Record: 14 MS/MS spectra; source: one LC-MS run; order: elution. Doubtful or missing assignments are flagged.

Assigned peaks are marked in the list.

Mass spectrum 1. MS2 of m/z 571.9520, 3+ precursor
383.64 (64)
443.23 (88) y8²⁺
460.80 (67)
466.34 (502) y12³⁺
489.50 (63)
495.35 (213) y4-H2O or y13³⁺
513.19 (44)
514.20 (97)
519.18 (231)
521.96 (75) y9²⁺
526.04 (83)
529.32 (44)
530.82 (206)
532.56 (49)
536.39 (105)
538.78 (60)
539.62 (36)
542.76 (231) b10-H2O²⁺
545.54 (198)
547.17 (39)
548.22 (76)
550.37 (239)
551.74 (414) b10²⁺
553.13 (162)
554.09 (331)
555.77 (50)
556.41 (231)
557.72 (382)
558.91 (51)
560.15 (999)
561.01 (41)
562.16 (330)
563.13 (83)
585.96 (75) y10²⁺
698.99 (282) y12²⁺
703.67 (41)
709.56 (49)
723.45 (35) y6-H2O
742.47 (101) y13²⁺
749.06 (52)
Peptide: ETSPEQR[Deamidated]GSEVHTKK
Estimated confidence: low
Close rivals: ETSPEQ[Deamidated]RGSEVHTKK [very low]

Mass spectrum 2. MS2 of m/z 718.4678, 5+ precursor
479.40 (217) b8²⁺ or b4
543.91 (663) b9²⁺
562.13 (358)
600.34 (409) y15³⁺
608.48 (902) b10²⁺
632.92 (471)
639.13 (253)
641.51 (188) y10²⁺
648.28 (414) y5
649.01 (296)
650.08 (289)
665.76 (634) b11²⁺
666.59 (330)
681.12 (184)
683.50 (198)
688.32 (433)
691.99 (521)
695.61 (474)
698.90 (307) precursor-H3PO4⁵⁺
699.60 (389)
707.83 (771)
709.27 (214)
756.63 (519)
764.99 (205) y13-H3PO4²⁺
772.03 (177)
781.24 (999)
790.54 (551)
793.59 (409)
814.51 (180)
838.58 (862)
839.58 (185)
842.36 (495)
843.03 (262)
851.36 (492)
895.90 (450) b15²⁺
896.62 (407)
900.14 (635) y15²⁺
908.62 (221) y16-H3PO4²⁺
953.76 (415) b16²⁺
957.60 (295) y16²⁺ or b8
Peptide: HGRQGYEEEEDDDDDDGDDDS[Phospho]TEHVHQAHR
Estimated confidence: low
Close rivals: HGRQGYEEEEDDDDDDGDDDST[Phospho]EHVHQAHR [very low]
Source protein: Histidine-rich calcium-binding protein (Hrc, Q9WVE4); Species: Mus musculus

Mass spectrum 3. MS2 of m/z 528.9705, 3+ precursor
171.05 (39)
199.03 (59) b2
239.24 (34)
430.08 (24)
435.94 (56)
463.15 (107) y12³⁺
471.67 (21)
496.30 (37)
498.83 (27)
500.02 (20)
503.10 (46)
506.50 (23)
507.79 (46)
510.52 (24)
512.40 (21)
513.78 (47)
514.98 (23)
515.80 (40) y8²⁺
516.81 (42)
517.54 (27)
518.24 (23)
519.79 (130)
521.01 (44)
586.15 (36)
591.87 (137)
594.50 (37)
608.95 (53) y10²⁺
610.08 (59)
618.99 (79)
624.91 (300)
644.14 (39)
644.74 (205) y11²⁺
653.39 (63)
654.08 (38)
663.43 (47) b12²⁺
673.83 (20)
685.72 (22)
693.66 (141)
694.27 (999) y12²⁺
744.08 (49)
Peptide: VVVAADKAK[Carbamidomethyl]EQELK
Estimated confidence: very low
Close rivals: VVVAADK[Carbamidomethyl]AKEQELK [very low]; VVVAADKAKE[Carbamidomethyl]QELK [very low]

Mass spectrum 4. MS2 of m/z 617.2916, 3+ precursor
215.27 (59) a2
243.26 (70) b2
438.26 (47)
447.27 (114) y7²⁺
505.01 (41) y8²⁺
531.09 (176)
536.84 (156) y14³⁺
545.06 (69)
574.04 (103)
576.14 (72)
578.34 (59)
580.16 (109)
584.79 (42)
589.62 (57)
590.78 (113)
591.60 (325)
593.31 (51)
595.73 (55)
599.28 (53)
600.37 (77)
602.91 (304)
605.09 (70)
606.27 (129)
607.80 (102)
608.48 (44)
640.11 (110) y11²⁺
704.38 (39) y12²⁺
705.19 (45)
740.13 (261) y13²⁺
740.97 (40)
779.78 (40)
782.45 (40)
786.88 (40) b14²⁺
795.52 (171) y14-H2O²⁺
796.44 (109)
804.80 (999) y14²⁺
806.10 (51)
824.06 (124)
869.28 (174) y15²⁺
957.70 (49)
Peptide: LEEAEKAADE[Carbamidomethyl]SERGMK
Estimated confidence: very low
Close rivals: LEEAEKAADESE[Carbamidomethyl]RGMK [very low]; LEEAEKAADESERGM[Carbamidomethyl]K [very low]; LEEAEKAADESERGMK[Carbamidomethyl] [very low]

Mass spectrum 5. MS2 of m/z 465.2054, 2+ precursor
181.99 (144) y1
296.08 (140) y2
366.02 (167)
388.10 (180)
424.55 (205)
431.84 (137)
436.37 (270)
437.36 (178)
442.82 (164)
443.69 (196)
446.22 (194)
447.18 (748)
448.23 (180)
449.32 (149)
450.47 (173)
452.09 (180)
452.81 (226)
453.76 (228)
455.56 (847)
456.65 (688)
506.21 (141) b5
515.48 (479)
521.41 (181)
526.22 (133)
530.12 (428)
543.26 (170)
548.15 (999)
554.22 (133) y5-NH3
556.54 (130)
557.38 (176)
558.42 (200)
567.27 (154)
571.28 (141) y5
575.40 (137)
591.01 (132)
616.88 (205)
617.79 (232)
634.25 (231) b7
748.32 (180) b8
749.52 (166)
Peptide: ALSSM[Oxidation]GANY
Estimated confidence: low

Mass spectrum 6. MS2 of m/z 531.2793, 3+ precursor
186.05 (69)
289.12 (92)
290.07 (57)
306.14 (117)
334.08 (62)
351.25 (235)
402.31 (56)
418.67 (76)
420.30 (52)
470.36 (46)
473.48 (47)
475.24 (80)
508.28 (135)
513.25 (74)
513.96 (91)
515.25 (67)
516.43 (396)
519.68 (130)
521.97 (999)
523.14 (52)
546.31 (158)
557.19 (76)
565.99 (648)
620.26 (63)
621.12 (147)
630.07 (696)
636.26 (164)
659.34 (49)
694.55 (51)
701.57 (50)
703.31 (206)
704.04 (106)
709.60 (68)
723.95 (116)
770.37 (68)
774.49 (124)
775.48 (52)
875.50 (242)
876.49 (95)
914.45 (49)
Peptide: unknown

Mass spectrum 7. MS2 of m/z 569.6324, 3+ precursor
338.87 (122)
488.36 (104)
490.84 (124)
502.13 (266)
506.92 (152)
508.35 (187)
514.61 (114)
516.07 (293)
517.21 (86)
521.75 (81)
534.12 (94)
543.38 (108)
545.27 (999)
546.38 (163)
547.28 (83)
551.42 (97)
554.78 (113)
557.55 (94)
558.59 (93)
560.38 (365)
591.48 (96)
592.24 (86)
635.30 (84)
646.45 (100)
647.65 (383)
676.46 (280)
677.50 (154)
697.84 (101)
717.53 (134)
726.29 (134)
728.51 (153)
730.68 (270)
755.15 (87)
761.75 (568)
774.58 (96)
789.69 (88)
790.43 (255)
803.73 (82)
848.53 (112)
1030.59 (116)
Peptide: no confident match

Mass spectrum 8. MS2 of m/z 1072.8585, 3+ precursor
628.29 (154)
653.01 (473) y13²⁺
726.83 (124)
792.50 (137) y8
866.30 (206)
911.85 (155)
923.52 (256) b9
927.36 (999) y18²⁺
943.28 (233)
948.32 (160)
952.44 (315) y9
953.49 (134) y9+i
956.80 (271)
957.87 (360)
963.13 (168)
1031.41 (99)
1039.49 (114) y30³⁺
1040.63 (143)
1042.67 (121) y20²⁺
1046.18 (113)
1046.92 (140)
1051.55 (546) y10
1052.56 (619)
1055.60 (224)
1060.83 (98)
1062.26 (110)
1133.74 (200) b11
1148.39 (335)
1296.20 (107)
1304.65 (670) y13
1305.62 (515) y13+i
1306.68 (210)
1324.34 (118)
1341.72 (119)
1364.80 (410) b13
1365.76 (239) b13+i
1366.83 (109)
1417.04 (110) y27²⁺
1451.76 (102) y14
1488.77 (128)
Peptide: TP[Oxidation]GLSVRPVPLC[Carbamidomethyl]APGSC[Carbamidomethyl]FPGVVC[Carbamidomethyl]SETATGAR
Estimated confidence: very low

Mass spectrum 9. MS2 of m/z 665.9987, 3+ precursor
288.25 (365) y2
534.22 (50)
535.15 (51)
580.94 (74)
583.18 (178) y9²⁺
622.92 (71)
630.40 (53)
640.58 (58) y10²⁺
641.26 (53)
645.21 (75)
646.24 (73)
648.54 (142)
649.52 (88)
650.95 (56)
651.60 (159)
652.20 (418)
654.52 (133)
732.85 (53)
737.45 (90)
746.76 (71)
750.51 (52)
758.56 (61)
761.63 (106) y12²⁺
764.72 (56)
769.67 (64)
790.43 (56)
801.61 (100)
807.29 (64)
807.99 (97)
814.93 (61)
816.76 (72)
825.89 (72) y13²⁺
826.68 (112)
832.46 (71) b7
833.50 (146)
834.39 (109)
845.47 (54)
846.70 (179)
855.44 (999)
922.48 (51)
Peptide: [Carbamyl]-SSKELEDMNQKLFDLR
Estimated confidence: very low
Close rivals: SSK[Carbamyl]ELEDMNQKLFDLR [very low]

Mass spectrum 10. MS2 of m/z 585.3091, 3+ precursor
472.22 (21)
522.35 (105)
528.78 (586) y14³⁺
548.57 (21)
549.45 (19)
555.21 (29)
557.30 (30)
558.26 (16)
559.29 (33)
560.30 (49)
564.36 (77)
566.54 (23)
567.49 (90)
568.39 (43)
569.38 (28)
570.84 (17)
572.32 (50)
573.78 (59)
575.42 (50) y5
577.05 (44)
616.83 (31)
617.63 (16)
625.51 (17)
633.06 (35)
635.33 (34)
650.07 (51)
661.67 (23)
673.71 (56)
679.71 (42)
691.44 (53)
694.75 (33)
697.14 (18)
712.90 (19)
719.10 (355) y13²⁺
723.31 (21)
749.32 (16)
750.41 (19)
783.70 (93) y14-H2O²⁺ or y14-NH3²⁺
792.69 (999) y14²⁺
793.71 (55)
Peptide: GIFN[Deamidated]GFSITLKEDGVR
Estimated confidence: low

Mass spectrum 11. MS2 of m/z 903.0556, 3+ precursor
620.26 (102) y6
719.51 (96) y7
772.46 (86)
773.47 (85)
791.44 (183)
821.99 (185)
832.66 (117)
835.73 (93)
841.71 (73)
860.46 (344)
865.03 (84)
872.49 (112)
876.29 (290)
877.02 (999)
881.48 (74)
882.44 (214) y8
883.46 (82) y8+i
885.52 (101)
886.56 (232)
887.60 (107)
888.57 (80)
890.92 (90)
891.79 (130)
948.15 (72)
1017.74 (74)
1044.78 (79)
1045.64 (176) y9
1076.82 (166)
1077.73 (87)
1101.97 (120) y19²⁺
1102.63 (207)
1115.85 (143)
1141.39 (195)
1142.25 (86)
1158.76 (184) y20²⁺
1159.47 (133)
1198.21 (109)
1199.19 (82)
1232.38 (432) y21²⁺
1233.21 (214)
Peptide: IMFINNC[Carbamidomethyl]SLTDDSEYYVTAGDEK + a sodium ion in place of a proton (+21.982 Da) (site open)
Estimated confidence: low

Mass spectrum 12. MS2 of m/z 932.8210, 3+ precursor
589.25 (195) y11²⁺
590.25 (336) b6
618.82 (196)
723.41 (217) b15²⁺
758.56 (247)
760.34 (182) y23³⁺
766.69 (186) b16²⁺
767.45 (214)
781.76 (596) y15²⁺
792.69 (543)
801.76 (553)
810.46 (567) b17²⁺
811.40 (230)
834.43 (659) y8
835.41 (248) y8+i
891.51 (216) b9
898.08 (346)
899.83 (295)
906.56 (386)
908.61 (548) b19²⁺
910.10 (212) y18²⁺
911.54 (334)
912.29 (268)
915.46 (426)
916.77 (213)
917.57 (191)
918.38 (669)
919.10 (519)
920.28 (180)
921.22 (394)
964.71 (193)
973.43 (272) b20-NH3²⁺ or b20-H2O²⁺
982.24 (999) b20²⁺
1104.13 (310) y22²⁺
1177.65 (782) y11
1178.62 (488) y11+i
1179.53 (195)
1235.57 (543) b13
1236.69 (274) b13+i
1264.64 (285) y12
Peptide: RTFGGAPGFSLGSPLSSPVFPR[Deamidated]AGFGTK
Estimated confidence: very low

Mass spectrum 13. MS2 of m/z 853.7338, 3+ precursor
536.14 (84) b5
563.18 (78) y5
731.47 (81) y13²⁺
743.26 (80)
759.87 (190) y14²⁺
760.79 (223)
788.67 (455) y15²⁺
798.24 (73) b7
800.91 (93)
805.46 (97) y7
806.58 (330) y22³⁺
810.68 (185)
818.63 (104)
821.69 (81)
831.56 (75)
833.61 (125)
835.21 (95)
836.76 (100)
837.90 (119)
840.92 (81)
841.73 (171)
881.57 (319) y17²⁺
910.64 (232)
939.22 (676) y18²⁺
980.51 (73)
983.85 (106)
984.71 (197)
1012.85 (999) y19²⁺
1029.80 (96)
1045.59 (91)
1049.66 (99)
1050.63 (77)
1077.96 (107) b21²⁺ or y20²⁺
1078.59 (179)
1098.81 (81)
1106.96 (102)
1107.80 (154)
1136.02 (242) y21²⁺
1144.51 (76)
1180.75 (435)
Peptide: AAFDMFDADGGGDISVK[Carbamidomethyl]ELGTVMR
Estimated confidence: very low
Close rivals: AAFDMFDADGGGD[Carbamidomethyl]ISVKELGTVMR [very low]

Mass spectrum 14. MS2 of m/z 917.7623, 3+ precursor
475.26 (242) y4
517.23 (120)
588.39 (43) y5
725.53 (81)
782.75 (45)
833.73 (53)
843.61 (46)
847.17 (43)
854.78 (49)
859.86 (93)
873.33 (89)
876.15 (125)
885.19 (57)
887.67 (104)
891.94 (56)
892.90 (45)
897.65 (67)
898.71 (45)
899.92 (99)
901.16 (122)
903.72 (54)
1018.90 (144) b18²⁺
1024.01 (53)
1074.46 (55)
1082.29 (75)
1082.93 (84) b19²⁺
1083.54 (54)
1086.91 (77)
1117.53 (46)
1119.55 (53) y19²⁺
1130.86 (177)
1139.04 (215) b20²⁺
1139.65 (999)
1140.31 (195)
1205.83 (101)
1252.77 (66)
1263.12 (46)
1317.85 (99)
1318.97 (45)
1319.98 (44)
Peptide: EVN[Deamidated]GLPIMESNYFDPSKIQLPEDD
Estimated confidence: low
Close rivals: EVNGLPIMESN[Deamidated]YFDPSKIQLPEDD [very low]

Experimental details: The sample was taken from Mus musculus. Proteomic study of mouse soleus muscle under altered gravity (spaceflight, hypergravity and hindlimb unloading) to find gravity-responsive proteins linked to muscle and bone loss. Muscles from male C57BL/6J mice were analysed against matched controls, and soluble and insoluble protein fractions appear to have been measured separately. Sample conditions: strain: C57BL/6J; material: soleus muscle; treatment: hypergravity. The enzyme used for digestion was trypsin. Spectrometer: LTQ Orbitrap Elite. Expect fragment mass errors of up to 0.5 m/z.